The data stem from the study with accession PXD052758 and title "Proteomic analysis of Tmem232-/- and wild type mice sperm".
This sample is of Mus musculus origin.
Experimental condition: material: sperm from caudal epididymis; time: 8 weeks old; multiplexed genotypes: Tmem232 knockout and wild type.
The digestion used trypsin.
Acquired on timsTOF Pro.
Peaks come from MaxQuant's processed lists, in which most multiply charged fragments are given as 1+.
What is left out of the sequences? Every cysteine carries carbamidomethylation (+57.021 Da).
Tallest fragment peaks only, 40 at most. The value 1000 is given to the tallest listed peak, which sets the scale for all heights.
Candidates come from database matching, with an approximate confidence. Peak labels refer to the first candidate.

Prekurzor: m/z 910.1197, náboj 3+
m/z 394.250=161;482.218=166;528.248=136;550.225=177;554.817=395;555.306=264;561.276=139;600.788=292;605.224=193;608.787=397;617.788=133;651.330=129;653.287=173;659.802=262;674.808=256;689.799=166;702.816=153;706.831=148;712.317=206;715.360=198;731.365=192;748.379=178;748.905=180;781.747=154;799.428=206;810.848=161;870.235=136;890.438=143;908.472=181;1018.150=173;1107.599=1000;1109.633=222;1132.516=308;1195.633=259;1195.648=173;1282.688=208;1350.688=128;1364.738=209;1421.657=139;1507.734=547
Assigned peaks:
y9: 1107.599
y12 +GLS: 1364.738
b10: 1132.516
b13 +TMG: 1421.657
b11-NH3 2+: 608.787
b13-NH3 2+: 702.816
Top candidate: VYFHPMTNAATMGLSPEDFLIFVK (60%)